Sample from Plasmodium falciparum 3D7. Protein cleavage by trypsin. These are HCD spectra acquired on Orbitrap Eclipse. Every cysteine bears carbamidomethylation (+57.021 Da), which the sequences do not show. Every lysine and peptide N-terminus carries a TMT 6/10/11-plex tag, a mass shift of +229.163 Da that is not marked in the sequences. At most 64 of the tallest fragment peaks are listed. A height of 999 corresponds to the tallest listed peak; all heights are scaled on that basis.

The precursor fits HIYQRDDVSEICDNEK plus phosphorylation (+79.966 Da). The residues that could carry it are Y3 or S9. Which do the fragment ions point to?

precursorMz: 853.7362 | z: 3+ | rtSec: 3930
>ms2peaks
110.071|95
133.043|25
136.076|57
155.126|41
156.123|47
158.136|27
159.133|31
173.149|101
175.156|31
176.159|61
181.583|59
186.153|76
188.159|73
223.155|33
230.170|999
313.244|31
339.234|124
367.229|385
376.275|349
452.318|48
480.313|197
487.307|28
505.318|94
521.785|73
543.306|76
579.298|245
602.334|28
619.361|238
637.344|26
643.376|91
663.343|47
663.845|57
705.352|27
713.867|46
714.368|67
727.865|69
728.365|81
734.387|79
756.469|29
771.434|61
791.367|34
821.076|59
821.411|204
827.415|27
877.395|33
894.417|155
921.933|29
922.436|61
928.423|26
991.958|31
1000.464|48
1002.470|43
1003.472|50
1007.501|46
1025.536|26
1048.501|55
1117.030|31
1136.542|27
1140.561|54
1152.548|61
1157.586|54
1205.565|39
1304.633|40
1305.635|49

Take b6++ at 521.785, b7++ at 579.298 and b3 at 643.376: this evidence fits S9 and not Y3. The site of modification is S9; the peptide is HIYQRDDVS[+79.9663]EICDNEK.

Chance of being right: 99%
Peak labels: 110.071 (Imm-H), 133.043 (Imm-C(cam)), 136.076 (Imm-Y), 230.170 (tag ion), 339.234 (a1), 367.229 (b1), 376.275 (y1), 452.318 (a2), 480.313 (b2), 487.307 (y2-H2O), 505.318 (y2), 521.785 (b6++), 579.298 (b7++), 602.334 (y3-NH3), 619.361 (y3), 643.376 (b3), 663.343 (b9-H3PO4++), 663.845 (b9-H3PO4++ M+1), 727.865 (b10-H3PO4++), 728.365 (b10-H3PO4++ M+1), 734.387 (y4), 771.434 (b4), 821.076 (prec-H3PO4+++), 877.395 (y5-NH3), 894.417 (y5), 921.933 (b13-H3PO4++), 922.436 (b13-H3PO4++ M+1), 1007.501 (y6), 1025.536 (b6-NH3), 1136.542 (y7), 1140.561 (b7-NH3), 1157.586 (b7), 1205.565 (y8-H3PO4), 1304.633 (y9-H3PO4), 1305.635 (y9-H3PO4 M+1)